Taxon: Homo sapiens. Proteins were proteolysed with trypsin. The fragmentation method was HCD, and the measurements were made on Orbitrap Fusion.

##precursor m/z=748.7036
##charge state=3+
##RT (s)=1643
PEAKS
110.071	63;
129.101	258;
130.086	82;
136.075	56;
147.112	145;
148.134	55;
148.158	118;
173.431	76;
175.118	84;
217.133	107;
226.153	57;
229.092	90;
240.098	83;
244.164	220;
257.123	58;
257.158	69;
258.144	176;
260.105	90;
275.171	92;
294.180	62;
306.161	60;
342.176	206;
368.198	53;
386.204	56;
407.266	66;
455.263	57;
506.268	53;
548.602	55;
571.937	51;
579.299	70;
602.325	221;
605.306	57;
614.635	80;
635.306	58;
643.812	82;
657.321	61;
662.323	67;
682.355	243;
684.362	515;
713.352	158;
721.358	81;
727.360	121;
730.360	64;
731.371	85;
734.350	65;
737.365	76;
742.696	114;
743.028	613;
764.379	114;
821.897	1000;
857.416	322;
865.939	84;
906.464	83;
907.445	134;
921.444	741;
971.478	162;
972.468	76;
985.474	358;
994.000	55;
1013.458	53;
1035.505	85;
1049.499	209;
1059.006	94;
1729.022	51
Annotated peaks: y1-H2O at 129.101, y1-NH3 at 130.086, y1 at 147.112, int(QQ) at 257.123, y2-NH3 at 258.144, b2 at 260.105, y2 at 275.171, y3-NH3 at 386.204, y5 at 602.325, b10-NH3^2 at 635.306, b10^2 at 643.812, p-H2O^3 at 742.696, p-NH3^3 at 743.028, b13^2 at 764.379, b14^2 at 821.897, b15^2 at 857.416, b16^2 at 921.444, b17^2 at 985.474, b18^2 at 1049.499
Interpretation: MQEEVVRREEAAVDAQQQK, very high
Formula: C91H154N30O34S; Monoisotopic mass: 2243.0964 Da; Precursor mass error: -3.3 ppm; Matched intensity: 52%; Bonds covered: 8 of 18; From protein: Plectin (PLEC, Q15149); Location: 1534-1552; Observed mass: 2243.089 Da